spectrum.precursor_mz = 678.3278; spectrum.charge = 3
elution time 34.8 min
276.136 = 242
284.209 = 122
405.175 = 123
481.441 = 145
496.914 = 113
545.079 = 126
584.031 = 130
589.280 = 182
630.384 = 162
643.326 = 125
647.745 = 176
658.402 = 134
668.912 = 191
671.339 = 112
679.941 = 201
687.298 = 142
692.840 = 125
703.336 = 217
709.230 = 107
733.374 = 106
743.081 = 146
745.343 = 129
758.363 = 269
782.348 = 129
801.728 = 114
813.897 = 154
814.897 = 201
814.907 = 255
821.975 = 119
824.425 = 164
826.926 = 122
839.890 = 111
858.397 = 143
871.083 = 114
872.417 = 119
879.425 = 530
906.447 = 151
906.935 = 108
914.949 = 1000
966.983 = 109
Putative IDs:
1. AYEYSRKLMMNQLEAW 90%
Modified residues: none
Theoretical neutral mass: 2031.9547 Da
Mass error: +3.4 ppm
Protein: Mitochondrial ornithine transporter 1 (Slc25a15, Q9WVD5)
Species: Mus musculus
Precursor neutral mass: 2031.962 Da
Order taken from the database: A1-Q12
What each peak is: 276.136 y2+ | 405.175 y3+ | 758.363 b12++ | 814.897 b13++ | 879.425 b14++ | 906.447 b15-NH3++ | 914.949 b15++

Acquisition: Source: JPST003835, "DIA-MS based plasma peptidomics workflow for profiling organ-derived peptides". Taxonomy: Mus musculus. Undigested sample; no protease applied. Source instrument: timsTOF HT.